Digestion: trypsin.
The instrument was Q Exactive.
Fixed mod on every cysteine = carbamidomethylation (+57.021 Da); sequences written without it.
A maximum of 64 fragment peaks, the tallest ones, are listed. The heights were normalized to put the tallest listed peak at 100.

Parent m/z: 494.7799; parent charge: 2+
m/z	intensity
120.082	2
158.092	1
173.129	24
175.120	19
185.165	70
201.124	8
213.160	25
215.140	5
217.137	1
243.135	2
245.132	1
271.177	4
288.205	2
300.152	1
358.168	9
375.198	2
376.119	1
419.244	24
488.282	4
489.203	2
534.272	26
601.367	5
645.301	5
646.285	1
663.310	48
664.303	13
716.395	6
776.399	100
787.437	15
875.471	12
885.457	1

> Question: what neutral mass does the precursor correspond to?
Applying (m/z − 1.00728) × 2 yields 987.545 Da.

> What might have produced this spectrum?
LVIEDMLR, probability 99%

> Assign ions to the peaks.
175.120 (y1 +R) | 288.205 (y2 +L) | 419.244 (y3 +M) | 534.272 (y4 +D) | 663.310 (y5 +E) | 776.399 (y6 +I) | 875.471 (y7 +V) | 213.160 (b2 +LV) | 158.092 (y1-NH3) | 271.177 (y2-NH3) | 645.301 (y5-H2O) | 646.285 (y5-NH3) | 185.165 (a2) | 215.140 (internal-IE-CO) | 217.137 (internal-ML-CO) | 243.135 (internal-IE) | 245.132 (internal-ML) | 376.119 (internal-EDM) | 489.203 (internal-IEDM)
Another precursor seems to contribute: SLADLLAER (2+, m/z 494.28): 201.124 (b2) | 375.198 (y3) | 488.282 (y4) | 601.367 (y5) | 716.395 (y6) | 787.437 (y7)